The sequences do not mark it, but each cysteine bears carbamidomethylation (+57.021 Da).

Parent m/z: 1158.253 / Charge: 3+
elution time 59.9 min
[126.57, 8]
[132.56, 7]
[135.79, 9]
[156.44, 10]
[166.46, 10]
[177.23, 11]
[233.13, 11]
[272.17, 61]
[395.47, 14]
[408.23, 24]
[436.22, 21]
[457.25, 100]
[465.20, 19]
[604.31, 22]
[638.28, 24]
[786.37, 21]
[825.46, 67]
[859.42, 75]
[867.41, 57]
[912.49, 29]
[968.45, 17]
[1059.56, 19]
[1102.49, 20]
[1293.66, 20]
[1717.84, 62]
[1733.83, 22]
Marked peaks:
- y2+, 272.17
- b4-NH3+, 436.22
- y4+, 457.25
- y8+, 825.46
- y17++, 867.41
- y9+, 912.49
- b9-NH3+, 968.45
- y10+, 1059.56
- y17+, 1733.83
First choice: QPNISVMQSPLVGVTSTPGTGQSM[Oxidation]FSPASIGQPR
Confidence: low, 45%
Other candidates: QPNISVM[Oxidation]QSPLVGVTSTPGTGQSMFSPASIGQPR - very low, 15%; anything else - low, 40%

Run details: The sample originates from Homo sapiens. Proteolysis: trypsin. Fragmentation technique: HCD.